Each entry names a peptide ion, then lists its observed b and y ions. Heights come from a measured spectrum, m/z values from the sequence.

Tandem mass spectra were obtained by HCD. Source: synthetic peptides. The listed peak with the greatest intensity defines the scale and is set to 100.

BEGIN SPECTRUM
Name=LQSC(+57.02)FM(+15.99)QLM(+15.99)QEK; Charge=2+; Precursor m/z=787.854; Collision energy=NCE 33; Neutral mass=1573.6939
               Peak m/z  Relative intensity [%]              assignment
               147.1128                      28                      y1
               242.1499                     100                      b2
               276.1554                      16                      y2
               329.1819                      20                      b3
               404.2140                      17                      y3
               470.2173                      12                    y7²⁺
               551.2494                      65                      y4
               664.3334                      36                      y5
               783.3164                       6                      b6
               792.3920                      25                      y6
               939.4274                      23                      y7
              1086.4958                      16                      y8
              1246.5265                      11                      y9
              1333.5585                      38                     y10
END SPECTRUM

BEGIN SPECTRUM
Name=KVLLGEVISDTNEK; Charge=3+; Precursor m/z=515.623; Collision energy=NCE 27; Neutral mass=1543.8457
               Peak m/z  Relative intensity [%]              assignment
               147.1128                       1                      y1
               276.1554                       2                      y2
               320.7050                       2                    b6²⁺
               341.2547                       2                      b3
               347.1561                       5                    y6²⁺
               370.2393                       2                    b7²⁺
               390.1983                       3                      y3
               403.6982                       8                    y7²⁺
               454.3388                       3                      b4
               470.2973                       2                    b9²⁺
               491.2460                      13                      y4
               511.3603                       3                      b5
               606.2729                      19                      y5
               640.4028                      44                      b6
               693.3050                     100                      y6
               739.4713                      72                      b7
               806.3890                      30                      y7
               852.5553                       6                      b8
               905.4575                       2                      y8
END SPECTRUM

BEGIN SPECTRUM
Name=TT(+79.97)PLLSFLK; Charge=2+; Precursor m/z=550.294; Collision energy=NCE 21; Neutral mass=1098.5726
               Peak m/z  Relative intensity [%]              assignment
               147.1128                       4                      y1
               260.1969                       2                      y2
               283.0690                      65                      b2
               407.2653                       2                      y3
               409.2627                      32                    y7²⁺
               493.2058                       3                      b4
               494.2973                      12                      y4
               499.7697                       2                    y8²⁺
               606.2899                       2                      b5
               607.3813                       9                      y5
               720.4655                       2                      y6
               817.5182                     100                      y7
END SPECTRUM

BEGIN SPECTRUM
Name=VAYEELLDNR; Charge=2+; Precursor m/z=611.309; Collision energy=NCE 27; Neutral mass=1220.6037
               Peak m/z  Relative intensity [%]              assignment
               171.1128                      57                      b2
               175.1190                       4                      y1
               289.1619                      58                      y2
               334.1761                      24                      b3
               404.1888                      50                      y3
               444.7247                       2                    y7²⁺
               463.2187                      13                      b4
               517.2729                      78                      y4
               526.2563                      51                    y8²⁺
               561.7749                       4                    y9²⁺
               592.2613                      11                      b5
               630.3569                      68                      y5
               705.3454                      10                      b6
               759.3995                     100                      y6
               818.4294                       3                      b7
               888.4421                      79                      y7
              1051.5055                      82                      y8
              1122.5426                      30                      y9
END SPECTRUM

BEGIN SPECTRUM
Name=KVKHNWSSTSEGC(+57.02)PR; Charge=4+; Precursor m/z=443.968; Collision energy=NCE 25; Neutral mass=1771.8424
               Peak m/z  Relative intensity [%]              assignment
               136.5895                       4                    y2²⁺
               175.1190                       4                      y1
               216.6048                       3                    y3²⁺
               245.1156                       9                    y4²⁺
               272.1717                      56                      y2
               309.6368                       3                    y5²⁺
               353.1529                       7                    y6²⁺
               397.2270                       1                    b6²⁺
               428.8826                       2                   b11³⁺
               432.2024                      17                      y3
               440.7430                       6                    b7²⁺
               447.8897                       3                   b12³⁺
               484.2591                      17                    b8²⁺
               489.2238                     100                      y4
               534.7829                      49                    b9²⁺
               578.2989                      46                   b10²⁺
               618.2664                      27                      y5
               642.8202                      21                   b11²⁺
               671.3309                      16                   b12²⁺
               705.2985                       8                      y6
               751.3463                       2                   b13²⁺
END SPECTRUM

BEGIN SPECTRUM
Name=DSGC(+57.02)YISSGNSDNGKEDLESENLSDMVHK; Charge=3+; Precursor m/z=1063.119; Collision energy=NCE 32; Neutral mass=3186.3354
               Peak m/z  Relative intensity [%]              assignment
               147.1128                      12                      y1
               203.0663                      19                      b2
               260.0877                       6                      b3
               284.1717                      76                      y2
               383.2401                      15                      y3
               420.1183                      44                      b4
               514.2806                      31                      y4
               583.1817                      47                      b5
               629.3076                      17                      y5
               696.2657                      17                      b6
               716.3396                      38                      y6
               783.2978                       6                      b7
               829.4236                      14                      y7
               943.4666                      31                      y8
               972.9520                      17                   y17²⁺
              1030.4655                       7                   y18²⁺
              1072.5092                      14                      y9
              1073.9814                      10                   y19²⁺
              1131.0029                       8                   y20²⁺
              1159.5413                      68                     y10
              1203.0297                      38                   y22²⁺
              1246.5458                     100                   y23²⁺
              1288.5837                      25                     y11
              1303.0878                      29                   y24²⁺
              1384.6194                      19                   y25²⁺
              1401.6678                      13                     y12
              1493.1455                       5                   y27²⁺
              1516.6948                      12                     y13
              1645.7374                      16                     y14
END SPECTRUM